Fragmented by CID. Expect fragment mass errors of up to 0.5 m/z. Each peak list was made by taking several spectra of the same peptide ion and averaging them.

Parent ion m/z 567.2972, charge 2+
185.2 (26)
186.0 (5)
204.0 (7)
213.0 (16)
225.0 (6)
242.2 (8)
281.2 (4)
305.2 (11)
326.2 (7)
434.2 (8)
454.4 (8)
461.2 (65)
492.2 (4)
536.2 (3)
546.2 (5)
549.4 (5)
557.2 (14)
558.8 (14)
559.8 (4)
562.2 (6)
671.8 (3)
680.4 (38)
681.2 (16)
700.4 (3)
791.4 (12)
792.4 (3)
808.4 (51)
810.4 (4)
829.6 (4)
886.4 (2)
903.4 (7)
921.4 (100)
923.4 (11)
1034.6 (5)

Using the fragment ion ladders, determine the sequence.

Precursor record: m/z 567.2972 | charge 2+ | neutral mass 1132.580 Da.

y fragments, read from the C-terminus, starting with one water and one proton (19.018):
y2 204.0: +185.0 = a gap that may be A + N, or G + K/Q (this step gives no order)
y3 305.2: +101.2 = T
y4 434.2: +129.0 = E
y6 680.4: +246.2 = a gap that may be D + M, or F + V, or M(+15.99) + V (this step gives no order)
y7 808.4: +128.0 = K/Q
y8 921.4: +113.0 = L/I
y9 1034.6: +113.2 = L/I
Gap between the last y ion and the whole peptide (MH+): 99.0 = V

Starting from a proton (1.007), the b series reads from the N-terminus:
b2 213.0: +212.0 = a gap that may be D + P, or L/I + V (this step gives no order)
b3 326.2: +113.2 = L/I
b4 454.4: +128.2 = K/Q
b6 700.4: +246.0 = a gap that may be D + M, or F + V, or M(+15.99) + V (this step gives no order)
b7 829.6: +129.2 = E
The whole peptide (MH+ - H2O) lies 286.0 above the last b ion, matching an open gap

Reading, N- to C-terminus: VLL(K/Q)(246.0 Da)ET(185.0 Da) (unresolved stretches are given as masses). Mass does not tell L from I, so L stands for either.

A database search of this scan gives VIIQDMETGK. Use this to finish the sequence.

246.0 Da is DM, whose residues add up to 246.067.
185.0 Da is GK, whose residues add up to 185.116.
Peptide mass: 1132.580 Da (calculated).

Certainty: secure
Fragment annotation: 185.2 a2, 204.0 y2, 213.0 b2, 305.2 y3, 326.2 b3, 434.2 y4, 454.4 b4, 461.2 y8++, 680.4 y6, 700.4 b6, 791.4 y7-NH3, 792.4 y7-NH3 iso1, 808.4 y7, 829.6 b7, 903.4 y8-H2O, 921.4 y8, 1034.6 y9